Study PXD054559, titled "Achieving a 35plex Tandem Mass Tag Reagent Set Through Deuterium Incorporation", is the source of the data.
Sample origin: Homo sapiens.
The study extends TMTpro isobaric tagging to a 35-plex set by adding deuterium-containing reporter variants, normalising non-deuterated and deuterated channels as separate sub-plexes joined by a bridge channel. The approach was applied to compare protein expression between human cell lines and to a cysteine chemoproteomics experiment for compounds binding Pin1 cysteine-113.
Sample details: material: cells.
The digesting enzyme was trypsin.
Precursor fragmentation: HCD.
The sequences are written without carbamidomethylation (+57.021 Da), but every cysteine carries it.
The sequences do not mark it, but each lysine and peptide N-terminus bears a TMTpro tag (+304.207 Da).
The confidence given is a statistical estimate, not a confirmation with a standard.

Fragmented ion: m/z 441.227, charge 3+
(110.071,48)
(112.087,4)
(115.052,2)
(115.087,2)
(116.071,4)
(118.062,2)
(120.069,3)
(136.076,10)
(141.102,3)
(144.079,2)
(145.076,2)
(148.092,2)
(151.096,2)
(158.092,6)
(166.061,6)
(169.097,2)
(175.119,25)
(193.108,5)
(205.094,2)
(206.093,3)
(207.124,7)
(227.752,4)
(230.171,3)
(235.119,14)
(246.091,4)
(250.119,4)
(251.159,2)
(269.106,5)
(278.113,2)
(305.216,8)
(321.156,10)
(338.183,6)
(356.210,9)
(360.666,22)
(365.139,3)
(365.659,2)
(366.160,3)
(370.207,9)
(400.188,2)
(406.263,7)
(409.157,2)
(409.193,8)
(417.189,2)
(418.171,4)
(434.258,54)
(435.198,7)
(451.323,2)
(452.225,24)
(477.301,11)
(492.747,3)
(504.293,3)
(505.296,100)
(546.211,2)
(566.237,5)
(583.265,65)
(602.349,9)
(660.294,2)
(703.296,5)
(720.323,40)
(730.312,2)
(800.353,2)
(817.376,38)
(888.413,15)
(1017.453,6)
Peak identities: 505.296 -> b2, 583.265 -> y4, 434.258 -> b1, 110.071 -> Imm-H, 720.323 -> y5, 817.376 -> y6, 175.119 -> y1, 452.225 -> y3, 360.666 -> y5^2+, 888.413 -> y7, 235.119 -> int. PH, 477.301 -> a2, 136.076 -> Imm-Y, 321.156 -> y2-17, 370.207 -> b4^2+, 602.349 -> b3, 305.216 -> tag ion, 409.193 -> y6^2+, 406.263 -> a1, 207.124 -> int. PH-28, 435.198 -> y3-17, 338.183 -> y2, 158.092 -> y1-17, 703.296 -> y5-17, 269.106 -> int. HM, 566.237 -> y4-17, 250.119 -> int. NY-28, 246.091 -> int. MN, 112.087 -> Imm-R-17, 366.160 -> int. PHM, 141.102 -> int. AP-28, 492.747 -> b6^2+, 546.211 -> int. HMNY, 169.097 -> int. AP, 800.353 -> y6-17, 409.157 -> int. MNY, 278.113 -> int. NY
Match: EAPHMNYR (0.99)
Modifications: only the fixed ones
Chemical formula: C51[13C]7H89N15[15N]2O16S
Calculated mass: 1320.6569 Da
Matched intensity: 88%
Backbone bonds with an ion: 7 of 7
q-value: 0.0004
Source protein: RNA-binding protein 6 (RBM6, P78332)
Observed mass: 1320.659 Da
Residues the ladder does not order: none